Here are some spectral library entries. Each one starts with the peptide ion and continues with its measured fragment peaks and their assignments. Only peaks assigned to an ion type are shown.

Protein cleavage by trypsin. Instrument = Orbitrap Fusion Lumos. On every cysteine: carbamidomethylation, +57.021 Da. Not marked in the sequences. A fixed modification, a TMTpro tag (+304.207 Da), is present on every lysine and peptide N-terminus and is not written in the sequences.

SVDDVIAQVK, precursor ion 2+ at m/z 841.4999
305.215: 48% <intact tag>
451.319: 100% <y1>
550.389: 30% <y2>
721.369: 78% <b4>
749.483: 43% <y4>
820.436: 57% <b5>
933.523: 31% <b6>
1004.557: 38% <b7>
1132.620: 39% <b8>
1231.698: 24% <b9>
P(correct): 99%

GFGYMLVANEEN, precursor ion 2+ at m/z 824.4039
120.080: 47% <imm. F>
244.092: 20% <y2-18>
315.129: 9% <int ANE>
373.134: 12% <y3-18>
509.302: 22% <b2>
566.326: 12% <b3>
701.391: 11% <a4>
729.387: 63% <b4>
832.433: 10% <a5>
860.426: 100% <b5>
973.510: 67% <b6>
1072.577: 23% <b7>
1143.613: 9% <b8>
P(correct): 95%

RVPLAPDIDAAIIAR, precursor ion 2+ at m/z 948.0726
175.119: 17% <y1>
461.315: 27% <b1>
527.321: 9% <b7(2+)>
532.388: 13% <a2>
543.357: 14% <y5>
560.382: 9% <b2>
614.397: 76% <y6>
641.375: 24% <b9(2+)>
676.897: 22% <b10(2+)>
712.413: 61% <b11(2+)>
768.956: 29% <b12(2+)>
813.558: 4% <a5>
824.531: 5% <b5-17>
825.493: 11% <b13(2+)>
841.556: 5% <b5>
842.506: 42% <y8>
939.063: 12% <precursor-18(2+)>
939.558: 100% <precursor-17(2+)>
1053.637: 47% <b7>
1054.596: 8% <y10>
1125.622: 8% <y11>
1281.746: 55% <b9>
1335.759: 40% <y13>
1423.812: 7% <b11>
1434.829: 20% <y14>
1508.912: 6% <a12>
1536.905: 6% <b12>
1721.028: 10% <b14>
P(correct): 99%

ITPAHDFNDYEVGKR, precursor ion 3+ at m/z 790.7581
175.119: 24% <y1>
305.214: 31% <intact tag>
382.259: 19% <y4(2+)>
390.303: 43% <a1>
418.298: 100% <b1>
470.264: 37% <b6(2+)>
519.346: 78% <b2>
528.311: 76% <y6(2+)>
658.334: 18% <b9(2+)>
664.439: 22% <y3>
687.436: 38% <b4>
716.380: 45% <y9(2+)>
763.512: 24% <y4>
785.092: 21% <precursor-17(3+)>
842.422: 21% <y11(2+)>
842.923: 28% <y11(2+) isotope>
926.467: 77% <y13(2+)>
939.522: 24% <b6>
976.993: 44% <y14(2+)>
977.492: 66% <y14(2+) isotope>
1055.614: 47% <y6>
1315.660: 23% <b9>
1431.753: 25% <y9>
1432.758: 25% <y9 isotope>
1546.787: 25% <y10>
P(correct): 99%